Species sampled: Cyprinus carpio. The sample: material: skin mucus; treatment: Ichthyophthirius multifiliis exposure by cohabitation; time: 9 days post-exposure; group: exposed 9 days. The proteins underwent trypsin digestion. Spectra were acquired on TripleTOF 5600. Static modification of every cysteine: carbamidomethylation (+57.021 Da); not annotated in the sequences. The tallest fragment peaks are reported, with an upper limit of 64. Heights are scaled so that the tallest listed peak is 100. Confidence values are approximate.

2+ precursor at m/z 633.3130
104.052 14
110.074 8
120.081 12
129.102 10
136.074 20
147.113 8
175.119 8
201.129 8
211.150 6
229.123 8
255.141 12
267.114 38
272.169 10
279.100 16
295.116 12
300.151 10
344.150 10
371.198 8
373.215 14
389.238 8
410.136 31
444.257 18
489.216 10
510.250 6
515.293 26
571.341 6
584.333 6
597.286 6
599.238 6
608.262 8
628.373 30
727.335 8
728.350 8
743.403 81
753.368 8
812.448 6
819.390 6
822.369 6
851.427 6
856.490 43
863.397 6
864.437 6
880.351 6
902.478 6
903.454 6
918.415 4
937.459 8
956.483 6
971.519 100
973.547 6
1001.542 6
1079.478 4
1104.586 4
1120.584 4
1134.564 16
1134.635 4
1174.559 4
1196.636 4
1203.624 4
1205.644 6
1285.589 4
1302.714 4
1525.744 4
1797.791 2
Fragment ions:
m/z 175.119: y1 +R
m/z 272.169: y2 +P
m/z 373.215: y3 +T
m/z 444.257: y4 +A
m/z 515.293: y5 +A
m/z 628.373: y6 +L
m/z 743.403: y7 +D
m/z 856.490: y8 +I
m/z 971.519: y9 +D
m/z 1134.564: y10 +Y
m/z 295.116: b2 +MY
m/z 410.136: b3 +D
m/z 822.369: b7
m/z 255.141: y2-NH3
m/z 267.114: a2
m/z 104.052: Imm-M
m/z 136.074: Imm-Y
Peptide call: MYDIDLAATPR
Posterior probability: 0.99
Mods: none
Elemental formula: C55H88N14O18S
Calculated monoisotopic mass: 1264.6122 Da
Error: -0.6 ppm
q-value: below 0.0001
Precursor neutral mass: 1264.611 Da